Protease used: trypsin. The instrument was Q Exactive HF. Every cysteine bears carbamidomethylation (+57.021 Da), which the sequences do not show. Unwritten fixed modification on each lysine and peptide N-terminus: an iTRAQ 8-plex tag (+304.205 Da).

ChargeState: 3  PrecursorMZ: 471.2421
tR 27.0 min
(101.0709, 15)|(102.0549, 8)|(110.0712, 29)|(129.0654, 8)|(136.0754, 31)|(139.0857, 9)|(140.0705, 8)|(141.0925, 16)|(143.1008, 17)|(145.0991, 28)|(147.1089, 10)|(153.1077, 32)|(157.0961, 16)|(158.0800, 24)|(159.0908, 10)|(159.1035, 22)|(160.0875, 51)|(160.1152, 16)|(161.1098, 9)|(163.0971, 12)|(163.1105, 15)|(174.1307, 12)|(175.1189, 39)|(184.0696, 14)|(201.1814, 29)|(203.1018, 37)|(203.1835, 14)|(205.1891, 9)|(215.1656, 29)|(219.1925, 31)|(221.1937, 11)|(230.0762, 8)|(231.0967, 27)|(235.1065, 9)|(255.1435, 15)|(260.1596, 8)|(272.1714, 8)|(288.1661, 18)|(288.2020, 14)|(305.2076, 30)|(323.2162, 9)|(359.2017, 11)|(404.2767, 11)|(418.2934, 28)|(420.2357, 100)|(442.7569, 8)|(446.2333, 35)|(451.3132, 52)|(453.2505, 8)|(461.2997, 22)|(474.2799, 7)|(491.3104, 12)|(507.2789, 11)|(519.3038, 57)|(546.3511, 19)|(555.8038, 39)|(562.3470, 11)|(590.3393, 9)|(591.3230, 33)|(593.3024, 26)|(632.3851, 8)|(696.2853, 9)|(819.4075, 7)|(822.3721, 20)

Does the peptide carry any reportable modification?
Modifications to report: none.

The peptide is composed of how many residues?
The peptide has 11 residues.

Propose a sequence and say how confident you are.
DVAGGDFSSPR
Confidence in the match: 99%

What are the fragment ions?
y1 +R 175.1189, y2 +P 272.1714, y3 +S 359.2017, y4 +S 446.2333, y5 +F 593.3024, y8 +GGD 822.3721, b1 +D 420.2357, b2 +V 519.3038, b3 +A 590.3393, b6 +GGD 819.4075, y2-NH3 255.1435, a2 491.3104, a3 562.3470, GGD internal 230.0762

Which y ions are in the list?
y1, y2, y3, y4, y5 and y8.

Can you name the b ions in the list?
b1, b2, b3 and b6.

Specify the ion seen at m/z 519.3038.
The ion at m/z 519.3038 is b2, corresponding to the first 2 residues (DV), charge 1+.